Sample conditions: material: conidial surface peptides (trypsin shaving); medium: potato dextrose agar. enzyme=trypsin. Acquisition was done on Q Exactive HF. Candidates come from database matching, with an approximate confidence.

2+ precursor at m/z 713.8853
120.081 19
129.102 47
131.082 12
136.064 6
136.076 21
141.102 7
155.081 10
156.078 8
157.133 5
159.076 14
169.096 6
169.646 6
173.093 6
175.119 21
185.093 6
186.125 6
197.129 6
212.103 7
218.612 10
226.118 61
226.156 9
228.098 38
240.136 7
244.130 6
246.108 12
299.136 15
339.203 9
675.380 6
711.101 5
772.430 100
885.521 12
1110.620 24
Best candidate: SASAPQIPGSTLAAR - firm, 99%
Monoisotopic mass: 1425.7576 Da; Mass error: -1.1 ppm; Explained intensity: 66%; Bond coverage: 7 of 14; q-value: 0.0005; Precursor neutral mass: 1425.756 Da
Peaks accounted for: {"131.082": "a2", "141.102": "internal AP-CO", "155.081": "internal PG", "159.076": "b2", "169.096": "internal AP", "175.119": "y1", "226.118": "internal PQ", "228.098": "b3-H2O", "246.108": "b3", "299.136": "b4-H2O", "339.203": "internal PQI", "675.380": "y7", "772.430": "y8", "885.521": "y9", "1110.620": "y11"}